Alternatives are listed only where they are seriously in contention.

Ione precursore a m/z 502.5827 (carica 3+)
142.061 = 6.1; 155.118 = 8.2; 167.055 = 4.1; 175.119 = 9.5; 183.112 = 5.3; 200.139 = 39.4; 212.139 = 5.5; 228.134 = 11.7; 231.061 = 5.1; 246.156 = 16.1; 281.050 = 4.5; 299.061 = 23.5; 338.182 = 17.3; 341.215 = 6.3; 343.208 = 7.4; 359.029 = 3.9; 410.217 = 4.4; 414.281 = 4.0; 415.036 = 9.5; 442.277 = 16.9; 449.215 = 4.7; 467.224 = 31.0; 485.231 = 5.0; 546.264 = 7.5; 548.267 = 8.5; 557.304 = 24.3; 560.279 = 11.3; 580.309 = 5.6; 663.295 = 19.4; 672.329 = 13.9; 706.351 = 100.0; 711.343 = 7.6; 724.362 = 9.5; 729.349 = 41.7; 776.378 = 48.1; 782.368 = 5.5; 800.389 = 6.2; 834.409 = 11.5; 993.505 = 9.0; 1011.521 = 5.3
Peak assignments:
int(S(-h2o)I-28): 155.118
y1: 175.119
int(S(-h2o)I): 183.112
int(DD): 231.061
y2: 338.182
b3: 343.208
a4: 414.281
b4: 442.277
y3-18: 449.215
y3: 467.224
b5: 557.304
y4: 580.309
b6: 672.329
y6: 706.351
b7-18: 711.343
b7: 729.349
b8: 800.389
y8: 834.409
Top hit: RVSVDDGAGS(-h2o)IEYR, 85%
Mods: dehydration on S10
Elemental formula: C63H100N20O23
Theoretical neutral mass: 1504.7270 Da
Cleavages seen: 10 of 13
Protein: rRNA 2'-O-methyltransferase fibrillarin (fib-1, Q22053)
Organism: Caenorhabditis elegans
Residues the ladder does not order: R1-S3, G9-S10

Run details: This sample is of Caenorhabditis elegans origin. Conditions of this sample: material: whole worm lysate, RNA bait pulldown; time: gravid adult; medium: NGM plates with E. coli HB101. Protease: trypsin. MS/MS acquired on Q Exactive. Where isotope peaks gave a fragment's charge, it was converted to its singly charged m/z.